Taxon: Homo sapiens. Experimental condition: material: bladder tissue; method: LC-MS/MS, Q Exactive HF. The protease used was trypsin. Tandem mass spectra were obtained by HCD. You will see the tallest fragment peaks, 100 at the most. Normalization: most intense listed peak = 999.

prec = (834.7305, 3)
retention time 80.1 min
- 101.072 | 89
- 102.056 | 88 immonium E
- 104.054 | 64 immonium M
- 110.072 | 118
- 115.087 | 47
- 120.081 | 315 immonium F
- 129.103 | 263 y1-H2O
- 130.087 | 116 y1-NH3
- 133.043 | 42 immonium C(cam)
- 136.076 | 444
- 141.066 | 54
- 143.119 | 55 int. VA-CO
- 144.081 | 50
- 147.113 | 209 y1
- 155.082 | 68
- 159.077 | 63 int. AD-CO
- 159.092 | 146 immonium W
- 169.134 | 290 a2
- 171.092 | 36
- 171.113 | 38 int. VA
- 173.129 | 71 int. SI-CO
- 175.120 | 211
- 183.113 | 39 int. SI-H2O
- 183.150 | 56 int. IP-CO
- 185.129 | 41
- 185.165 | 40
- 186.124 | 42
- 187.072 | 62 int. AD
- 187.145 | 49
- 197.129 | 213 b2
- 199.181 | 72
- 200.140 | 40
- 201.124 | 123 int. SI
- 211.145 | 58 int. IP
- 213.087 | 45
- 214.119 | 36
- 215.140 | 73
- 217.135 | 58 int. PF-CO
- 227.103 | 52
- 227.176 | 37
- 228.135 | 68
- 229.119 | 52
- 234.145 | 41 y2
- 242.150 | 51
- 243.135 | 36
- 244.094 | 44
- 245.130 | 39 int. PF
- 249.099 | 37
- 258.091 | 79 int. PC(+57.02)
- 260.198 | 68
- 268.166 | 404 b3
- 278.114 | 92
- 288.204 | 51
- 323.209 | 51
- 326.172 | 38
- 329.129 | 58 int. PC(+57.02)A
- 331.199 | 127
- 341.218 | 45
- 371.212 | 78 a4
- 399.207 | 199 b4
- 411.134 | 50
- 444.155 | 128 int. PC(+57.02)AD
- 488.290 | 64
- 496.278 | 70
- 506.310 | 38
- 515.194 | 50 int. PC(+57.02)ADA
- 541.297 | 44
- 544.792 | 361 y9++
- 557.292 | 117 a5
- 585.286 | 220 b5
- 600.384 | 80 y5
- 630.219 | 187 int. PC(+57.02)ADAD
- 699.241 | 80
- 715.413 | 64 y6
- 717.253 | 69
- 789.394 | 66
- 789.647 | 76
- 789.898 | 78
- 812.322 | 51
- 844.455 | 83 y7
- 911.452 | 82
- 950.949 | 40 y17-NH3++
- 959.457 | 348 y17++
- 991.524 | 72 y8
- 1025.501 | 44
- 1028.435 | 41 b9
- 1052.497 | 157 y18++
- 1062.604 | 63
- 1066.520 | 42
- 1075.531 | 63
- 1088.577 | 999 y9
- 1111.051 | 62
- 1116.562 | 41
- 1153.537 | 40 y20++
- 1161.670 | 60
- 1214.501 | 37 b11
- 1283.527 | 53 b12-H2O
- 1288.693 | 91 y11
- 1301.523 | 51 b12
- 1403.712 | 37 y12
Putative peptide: PVAMWPC(+57.02)ADADSIPFEDRPLSK
Estimated confidence: almost certain, 98%
Other candidates: nothing close
PTMs: carbamidomethylation on C7 | Mass error: -0.9 ppm | Explained intensity: 65% | Bonds covered: 15 of 21 | Protein: Microtubule cross-linking factor 1 (MTCL1, Q9Y4B5) | Protein's organism: Homo sapiens | Residues whose order the peaks leave open: P1-V2, P6-D9, R18-L20